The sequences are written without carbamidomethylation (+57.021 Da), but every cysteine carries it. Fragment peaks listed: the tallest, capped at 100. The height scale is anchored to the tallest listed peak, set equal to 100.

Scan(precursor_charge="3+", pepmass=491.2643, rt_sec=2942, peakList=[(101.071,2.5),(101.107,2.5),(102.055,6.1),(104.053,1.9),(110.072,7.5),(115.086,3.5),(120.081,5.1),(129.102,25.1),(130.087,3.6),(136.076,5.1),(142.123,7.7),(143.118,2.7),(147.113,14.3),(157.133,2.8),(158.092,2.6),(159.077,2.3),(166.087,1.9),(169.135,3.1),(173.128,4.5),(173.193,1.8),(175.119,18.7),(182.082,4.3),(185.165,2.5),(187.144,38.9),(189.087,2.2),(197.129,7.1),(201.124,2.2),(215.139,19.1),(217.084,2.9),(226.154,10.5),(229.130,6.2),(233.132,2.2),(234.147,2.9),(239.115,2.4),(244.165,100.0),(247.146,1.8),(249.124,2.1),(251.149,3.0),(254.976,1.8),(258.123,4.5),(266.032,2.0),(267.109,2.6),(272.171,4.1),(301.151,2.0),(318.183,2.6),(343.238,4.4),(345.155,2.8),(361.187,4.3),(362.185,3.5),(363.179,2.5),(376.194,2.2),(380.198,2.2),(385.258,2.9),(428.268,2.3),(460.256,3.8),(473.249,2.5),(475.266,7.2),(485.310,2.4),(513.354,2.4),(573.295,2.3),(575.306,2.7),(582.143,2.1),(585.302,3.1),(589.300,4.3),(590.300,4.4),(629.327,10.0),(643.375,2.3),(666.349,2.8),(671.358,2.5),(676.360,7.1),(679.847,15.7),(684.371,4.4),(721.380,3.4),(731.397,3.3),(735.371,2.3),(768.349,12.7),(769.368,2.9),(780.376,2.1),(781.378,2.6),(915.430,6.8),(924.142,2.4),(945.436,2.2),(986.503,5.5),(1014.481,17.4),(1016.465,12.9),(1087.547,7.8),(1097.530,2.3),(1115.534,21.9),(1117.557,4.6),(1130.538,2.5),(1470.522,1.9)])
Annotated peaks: 101.11 (imm. K) | 102.06 (imm. E) | 129.10 (y1-H2O) | 130.09 (y1-NH3) | 147.11 (y1) | 187.14 (a2) | 197.13 (b2-H2O) | 215.14 (b2) | 226.15 (y2-H2O) | 244.17 (y2) | 301.15 (internal-SAAA) | 343.24 (y3) | 485.31 (y5) | 629.33 (y12++) | 643.38 (y7) | 679.85 (y13++)
Shortlist:
- ITVDRDESAAAVPK, 99%
Error: +2.2 ppm | Matched intensity: 45% | Bond coverage: 7 of 13 | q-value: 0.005 | Order not shown by the fragments: V3-E7, S8-A9

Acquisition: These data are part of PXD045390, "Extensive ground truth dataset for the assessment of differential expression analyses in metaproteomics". enzyme=trypsin. Measured on Orbitrap Exploris 480 (HCD).